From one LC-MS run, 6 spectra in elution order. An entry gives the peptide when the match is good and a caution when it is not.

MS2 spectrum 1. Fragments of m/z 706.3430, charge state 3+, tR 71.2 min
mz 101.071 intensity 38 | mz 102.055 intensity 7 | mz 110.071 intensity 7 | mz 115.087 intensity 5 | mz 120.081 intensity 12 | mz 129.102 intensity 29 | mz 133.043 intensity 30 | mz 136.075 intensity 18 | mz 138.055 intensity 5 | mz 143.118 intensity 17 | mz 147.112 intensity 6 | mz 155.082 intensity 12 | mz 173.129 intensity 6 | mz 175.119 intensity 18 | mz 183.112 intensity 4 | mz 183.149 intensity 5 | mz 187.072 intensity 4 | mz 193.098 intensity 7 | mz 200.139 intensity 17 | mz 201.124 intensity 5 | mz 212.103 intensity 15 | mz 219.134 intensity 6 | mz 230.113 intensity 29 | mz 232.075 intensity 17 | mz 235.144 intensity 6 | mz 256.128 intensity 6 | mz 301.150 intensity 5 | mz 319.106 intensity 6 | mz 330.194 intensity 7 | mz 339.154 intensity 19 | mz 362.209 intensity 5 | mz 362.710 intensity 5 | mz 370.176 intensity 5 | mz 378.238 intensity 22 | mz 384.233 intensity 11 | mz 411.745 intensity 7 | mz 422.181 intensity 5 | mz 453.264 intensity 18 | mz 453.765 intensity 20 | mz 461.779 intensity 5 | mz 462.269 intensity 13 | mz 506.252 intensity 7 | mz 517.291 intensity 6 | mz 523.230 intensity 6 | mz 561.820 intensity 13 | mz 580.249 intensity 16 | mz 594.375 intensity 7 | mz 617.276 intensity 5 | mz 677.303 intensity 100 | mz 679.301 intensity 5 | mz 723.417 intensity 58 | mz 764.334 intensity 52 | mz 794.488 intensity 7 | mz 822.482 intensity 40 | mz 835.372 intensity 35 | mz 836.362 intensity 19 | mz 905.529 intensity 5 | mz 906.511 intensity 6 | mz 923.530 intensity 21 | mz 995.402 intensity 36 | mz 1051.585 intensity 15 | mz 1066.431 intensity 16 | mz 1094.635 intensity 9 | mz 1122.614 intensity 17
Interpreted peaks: y1 = 175.119; y3 = 422.181; y4 = 523.230; y5 = 580.249; y6 = 677.303; y6^2 = 339.154; y7 = 764.334; y8 = 835.372; y9 = 995.402; y10 = 1066.431; b3 = 384.233; b5 = 594.375; b6 = 723.417; b6^2 = 362.209; b7 = 822.482; b7^2 = 411.745; b8 = 923.530; b8^2 = 462.269; b9 = 1051.585; b10 = 1122.614; b10^2 = 561.820; b8-18 = 905.529; b8-17 = 906.511; b8-18^2 = 453.264; b9-18^2 = 517.291; a1 = 101.071; a2 = 200.139; a7 = 794.488; a10 = 1094.635; internal-PG = 155.082; internal-VT-28 = 173.129; internal-VT-18 = 183.112; internal-VT = 201.124; internal-TQ-18 = 212.103; internal-TQ = 230.113; internal-AC[Carbamidomethyl] = 232.075; internal-ASP = 256.128; internal-TQA = 301.150; internal-C[Carbamidomethyl]AS = 319.106; immonium E = 102.055; immonium C(cam) = 133.043; b8-18^2 isotope = 453.765
Top candidate: [Carbamidomethyl]-AVRPIEVTQAC[Carbamidomethyl]ASPGTSC[Carbamidomethyl]R (prob. 70%)
Neutral mass: 2116.007 Da

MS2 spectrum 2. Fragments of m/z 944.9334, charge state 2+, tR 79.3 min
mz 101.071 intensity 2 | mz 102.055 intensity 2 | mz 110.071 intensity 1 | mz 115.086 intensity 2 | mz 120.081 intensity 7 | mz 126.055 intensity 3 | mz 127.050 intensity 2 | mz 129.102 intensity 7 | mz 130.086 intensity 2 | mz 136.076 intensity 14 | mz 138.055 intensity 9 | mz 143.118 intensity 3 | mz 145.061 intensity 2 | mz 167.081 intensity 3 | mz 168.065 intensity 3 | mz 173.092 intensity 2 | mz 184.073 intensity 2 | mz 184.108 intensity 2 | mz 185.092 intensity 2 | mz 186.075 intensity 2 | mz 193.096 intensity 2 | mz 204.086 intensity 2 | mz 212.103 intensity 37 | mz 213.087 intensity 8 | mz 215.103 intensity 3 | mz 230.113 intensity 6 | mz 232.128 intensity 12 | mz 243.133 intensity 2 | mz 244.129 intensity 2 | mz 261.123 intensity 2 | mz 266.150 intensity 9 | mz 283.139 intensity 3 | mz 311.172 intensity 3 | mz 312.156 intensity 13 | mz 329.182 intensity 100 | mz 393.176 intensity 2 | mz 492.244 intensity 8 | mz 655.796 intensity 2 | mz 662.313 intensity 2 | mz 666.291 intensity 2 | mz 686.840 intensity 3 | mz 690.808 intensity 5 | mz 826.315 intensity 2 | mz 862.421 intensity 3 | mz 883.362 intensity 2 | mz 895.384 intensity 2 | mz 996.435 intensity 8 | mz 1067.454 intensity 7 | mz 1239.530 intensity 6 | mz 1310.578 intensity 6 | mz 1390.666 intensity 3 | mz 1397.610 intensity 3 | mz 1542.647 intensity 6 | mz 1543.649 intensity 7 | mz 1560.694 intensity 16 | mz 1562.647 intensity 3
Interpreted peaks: y2 = 232.128; y3 = 329.182; y4 = 492.244; b2 = 244.129; b5 = 666.291; b6 = 826.315; b7 = 883.362; b8 = 996.435; b9 = 1067.454; b11 = 1239.530; b12 = 1310.578; b12^2 = 655.796; b13 = 1397.610; b14 = 1560.694; y2-17 = 215.103; y3-18 = 311.172; y3-17 = 312.156; b13-17^2 = 690.808; b14-18 = 1542.647; b14-17 = 1543.649; internal-AT = 173.092; internal-PN-28 = 184.108; internal-PN = 212.103; internal-AAS = 230.113; internal-YP = 261.123; internal-AASY = 393.176; immonium H = 110.071; immonium Y = 136.076
Top candidate: DKNNH[Carbamidomethyl]C[Carbamidomethyl]GIATAASYPNV (prob. 40%) / [Carbamidomethyl]-DKNNHC[Carbamidomethyl]GIATAASYPNV (prob. 25%)
The site of the modification is ambiguous.
Neutral mass: 1887.852 Da

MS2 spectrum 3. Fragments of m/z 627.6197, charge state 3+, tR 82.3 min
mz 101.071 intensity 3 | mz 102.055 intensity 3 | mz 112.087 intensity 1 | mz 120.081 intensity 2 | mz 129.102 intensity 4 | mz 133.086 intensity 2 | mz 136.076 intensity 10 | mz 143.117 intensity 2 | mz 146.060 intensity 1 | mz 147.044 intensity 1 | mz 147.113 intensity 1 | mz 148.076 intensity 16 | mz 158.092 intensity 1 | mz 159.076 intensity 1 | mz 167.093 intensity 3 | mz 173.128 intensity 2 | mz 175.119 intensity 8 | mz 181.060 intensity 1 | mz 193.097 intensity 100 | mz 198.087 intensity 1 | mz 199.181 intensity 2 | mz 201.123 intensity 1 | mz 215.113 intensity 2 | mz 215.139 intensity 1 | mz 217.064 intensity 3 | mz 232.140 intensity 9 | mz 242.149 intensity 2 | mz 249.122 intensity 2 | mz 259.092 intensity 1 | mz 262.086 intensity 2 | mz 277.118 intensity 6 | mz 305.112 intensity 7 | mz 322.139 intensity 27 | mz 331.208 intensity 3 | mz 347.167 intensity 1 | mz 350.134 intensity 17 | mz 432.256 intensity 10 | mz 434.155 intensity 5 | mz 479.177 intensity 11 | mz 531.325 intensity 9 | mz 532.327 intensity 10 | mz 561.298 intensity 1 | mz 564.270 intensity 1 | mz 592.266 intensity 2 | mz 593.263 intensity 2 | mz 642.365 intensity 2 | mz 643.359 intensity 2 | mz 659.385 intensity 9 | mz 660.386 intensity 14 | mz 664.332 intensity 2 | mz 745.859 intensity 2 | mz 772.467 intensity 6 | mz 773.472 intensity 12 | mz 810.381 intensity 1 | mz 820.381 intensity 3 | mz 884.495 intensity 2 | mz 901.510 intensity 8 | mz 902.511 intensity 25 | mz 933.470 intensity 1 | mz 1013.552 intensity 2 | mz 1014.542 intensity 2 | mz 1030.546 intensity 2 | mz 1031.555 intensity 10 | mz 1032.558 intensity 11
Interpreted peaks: y1 = 175.119; y3 = 347.167; y5 = 561.298; y8 = 820.381; y9 = 933.470; y10^2 = 564.270; y12^2 = 664.332; y13^2 = 745.859; y14^2 = 810.381; b2 = 262.086; y1-17 = 158.092; b2-64 = 198.087; immonium E = 102.055; immonium R-17 = 112.087; immonium Y = 136.076
Top candidate: M[Oxidation]NEYTVH[Carbamidomethyl]LGSDTLGDR (prob. 40%)
Neutral mass: 1879.837 Da

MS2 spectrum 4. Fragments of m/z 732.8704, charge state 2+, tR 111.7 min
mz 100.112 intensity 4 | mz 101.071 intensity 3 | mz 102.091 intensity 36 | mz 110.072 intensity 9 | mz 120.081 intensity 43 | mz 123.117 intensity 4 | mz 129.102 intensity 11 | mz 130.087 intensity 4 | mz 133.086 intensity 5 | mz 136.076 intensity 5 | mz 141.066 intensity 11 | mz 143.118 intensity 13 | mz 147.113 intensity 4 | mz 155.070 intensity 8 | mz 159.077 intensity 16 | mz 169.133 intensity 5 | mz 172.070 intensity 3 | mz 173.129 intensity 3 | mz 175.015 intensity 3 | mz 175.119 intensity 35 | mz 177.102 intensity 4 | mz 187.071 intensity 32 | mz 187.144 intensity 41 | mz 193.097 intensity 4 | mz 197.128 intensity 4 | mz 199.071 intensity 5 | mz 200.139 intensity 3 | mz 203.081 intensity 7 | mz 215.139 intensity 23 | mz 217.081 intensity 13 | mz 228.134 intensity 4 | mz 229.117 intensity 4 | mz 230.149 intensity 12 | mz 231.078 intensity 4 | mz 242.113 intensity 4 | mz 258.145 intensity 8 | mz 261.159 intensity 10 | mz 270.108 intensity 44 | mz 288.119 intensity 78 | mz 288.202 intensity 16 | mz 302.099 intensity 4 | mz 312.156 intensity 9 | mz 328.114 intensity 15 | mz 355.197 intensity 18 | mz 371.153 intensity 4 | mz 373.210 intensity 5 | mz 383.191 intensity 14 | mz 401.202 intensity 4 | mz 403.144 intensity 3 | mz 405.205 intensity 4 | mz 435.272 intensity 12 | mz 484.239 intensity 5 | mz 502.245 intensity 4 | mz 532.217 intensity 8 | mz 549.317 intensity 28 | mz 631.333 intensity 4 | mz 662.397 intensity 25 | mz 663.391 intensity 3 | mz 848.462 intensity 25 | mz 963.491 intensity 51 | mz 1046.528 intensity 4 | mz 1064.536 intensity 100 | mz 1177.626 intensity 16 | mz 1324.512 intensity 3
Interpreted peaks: y1 = 175.119; y2 = 288.202; y3 = 435.272; y4 = 549.317; y5 = 662.397; y6 = 848.462; y7 = 963.491; y8 = 1064.536; y9 = 1177.626; b2 = 187.071; b3 = 288.119; b4 = 401.202; b5 = 502.245; y8-18 = 1046.528; b3-18 = 270.108; b4-18 = 383.191; b5-18 = 484.239; a2 = 159.077; a4 = 373.210; internal-TL-28 = 187.144; internal-TL-18 = 197.128; internal-DT-18 = 199.071; internal-IN-28 = 200.139; internal-TL = 215.139; internal-DT = 217.081; internal-IN = 228.134; internal-FL = 261.159; internal-DE[Carbamidomethyl] = 302.099; internal-TDE[Carbamidomethyl] = 403.144; immonium F = 120.081
Top candidate: ADTLTDE[Carbamidomethyl]INFLR (prob. 75%)
Neutral mass: 1463.726 Da

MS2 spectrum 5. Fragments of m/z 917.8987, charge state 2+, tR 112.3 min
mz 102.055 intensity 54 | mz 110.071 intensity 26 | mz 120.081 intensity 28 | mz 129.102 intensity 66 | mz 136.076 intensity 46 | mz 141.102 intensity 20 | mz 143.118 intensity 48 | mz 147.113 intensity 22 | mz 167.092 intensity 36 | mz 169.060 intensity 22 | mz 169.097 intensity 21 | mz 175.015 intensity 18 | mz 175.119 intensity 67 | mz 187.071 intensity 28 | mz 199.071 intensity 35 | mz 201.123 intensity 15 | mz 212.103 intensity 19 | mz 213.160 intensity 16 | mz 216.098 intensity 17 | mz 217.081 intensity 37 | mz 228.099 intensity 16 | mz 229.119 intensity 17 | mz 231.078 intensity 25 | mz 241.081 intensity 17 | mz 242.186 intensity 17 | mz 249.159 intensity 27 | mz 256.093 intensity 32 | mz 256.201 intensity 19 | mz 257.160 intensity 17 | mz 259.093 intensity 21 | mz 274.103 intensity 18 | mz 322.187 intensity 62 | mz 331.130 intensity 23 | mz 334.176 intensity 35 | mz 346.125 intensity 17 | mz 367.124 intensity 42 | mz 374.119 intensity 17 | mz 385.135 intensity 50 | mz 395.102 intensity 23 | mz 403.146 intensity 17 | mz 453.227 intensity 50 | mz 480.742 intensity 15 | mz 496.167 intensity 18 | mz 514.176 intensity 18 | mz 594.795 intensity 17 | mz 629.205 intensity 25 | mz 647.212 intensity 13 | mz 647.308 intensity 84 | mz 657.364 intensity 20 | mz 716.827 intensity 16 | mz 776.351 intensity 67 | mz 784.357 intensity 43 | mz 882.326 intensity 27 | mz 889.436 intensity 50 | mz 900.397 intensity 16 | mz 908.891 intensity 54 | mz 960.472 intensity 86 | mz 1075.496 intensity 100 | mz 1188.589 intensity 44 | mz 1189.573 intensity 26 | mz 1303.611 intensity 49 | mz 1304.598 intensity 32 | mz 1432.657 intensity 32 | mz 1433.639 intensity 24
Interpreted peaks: y1 = 175.119; y2 = 322.187; y3 = 453.227; y4 = 647.308; y5 = 776.351; y6 = 889.436; y7 = 960.472; y7^2 = 480.742; y8 = 1075.496; y9 = 1188.589; y9^2 = 594.795; y10 = 1303.611; y11 = 1432.657; y11^2 = 716.827; b2 = 187.071; b3 = 274.103; b4 = 403.146; b6 = 647.212; b2-18 = 169.060; b3-18 = 256.093; b4-18 = 385.135; b5-18 = 514.176; b6-18 = 629.205; a1 = 102.055; precursor-18^2 = 908.891; internal-SE-18 = 199.071; internal-DL-28 = 201.123; internal-SE = 217.081; internal-DL = 229.119; internal-EE-18 = 241.081; internal-EE = 259.093; internal-SEE = 346.125; internal-EED = 374.119; immonium H = 110.071; immonium F = 120.081
Top candidate: EGSEEDLDALEH[Carbamidomethyl]MFR (prob. 90%)
Modifications: carbamidomethylation on H12
Chemical formula: C76H115N21O30S
Precursor mass error: -0.6 ppm
Intensity explained: 63%
Backbone bonds with an ion: 13 of 14
Protein: Caspase-14 (CASP14, P31944)
Location: 30-44
Neutral mass: 1833.783 Da
Residues whose order the peaks leave open: E1-G2

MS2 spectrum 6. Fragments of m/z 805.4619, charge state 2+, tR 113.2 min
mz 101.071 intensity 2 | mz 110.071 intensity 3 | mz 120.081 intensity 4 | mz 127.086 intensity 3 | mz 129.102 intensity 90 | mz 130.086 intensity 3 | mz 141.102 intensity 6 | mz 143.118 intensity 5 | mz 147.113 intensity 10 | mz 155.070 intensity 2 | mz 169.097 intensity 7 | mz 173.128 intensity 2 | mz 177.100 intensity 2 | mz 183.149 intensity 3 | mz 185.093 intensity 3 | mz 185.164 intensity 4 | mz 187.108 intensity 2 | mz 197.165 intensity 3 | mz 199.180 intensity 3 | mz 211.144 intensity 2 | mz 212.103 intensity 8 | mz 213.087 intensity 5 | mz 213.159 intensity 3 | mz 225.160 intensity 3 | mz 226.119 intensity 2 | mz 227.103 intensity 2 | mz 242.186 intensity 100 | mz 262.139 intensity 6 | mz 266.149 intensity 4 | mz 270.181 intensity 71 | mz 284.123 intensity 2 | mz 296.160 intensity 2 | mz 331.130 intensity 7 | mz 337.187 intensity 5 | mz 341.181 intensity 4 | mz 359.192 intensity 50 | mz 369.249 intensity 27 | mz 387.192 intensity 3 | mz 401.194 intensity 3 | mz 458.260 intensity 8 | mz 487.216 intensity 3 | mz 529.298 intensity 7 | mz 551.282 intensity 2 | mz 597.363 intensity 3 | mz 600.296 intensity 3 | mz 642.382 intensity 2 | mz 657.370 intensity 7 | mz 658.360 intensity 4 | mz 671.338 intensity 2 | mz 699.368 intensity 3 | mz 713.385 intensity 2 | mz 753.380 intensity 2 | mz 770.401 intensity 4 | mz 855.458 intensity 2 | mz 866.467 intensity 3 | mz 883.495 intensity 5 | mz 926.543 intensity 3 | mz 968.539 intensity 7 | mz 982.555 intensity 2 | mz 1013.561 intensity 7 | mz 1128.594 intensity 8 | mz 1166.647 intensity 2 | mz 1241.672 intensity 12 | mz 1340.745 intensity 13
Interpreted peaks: y1 = 147.113; y2 = 262.139; y3 = 359.192; y4 = 458.260; y5 = 529.298; y6 = 642.382; y10 = 1013.561; y11 = 1128.594; y12 = 1241.672; y13 = 1340.745; b2 = 270.181; b3 = 369.249; b5 = 597.363; b8 = 855.458; b9 = 968.539; y1-17 = 130.086; y3-18 = 341.181; a1 = 129.102; a2 = 242.186; internal-PD-28 = 185.093; internal-LV-28 = 185.164; internal-PD = 213.087; internal-LV = 213.159
Top candidate: [Carbamidomethyl]-VLVLDSGNLIAVPDK (prob. 70%)
Neutral mass: 1608.909 Da

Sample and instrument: Sample species: Homo sapiens. Tape-stripped stratum corneum; RapiGest extraction with sonication and heating, TCEP reduction, iodoacetamide alkylation, trypsin digestion, Oasis HLB desalting; label-free LC-MS/MS on Q Exactive. Experimental condition: material: skin stratum corneum (tape strip); clinical group: normal skin. Protease used: trypsin. Fragment spectra were generated by HCD and measured on Q Exactive.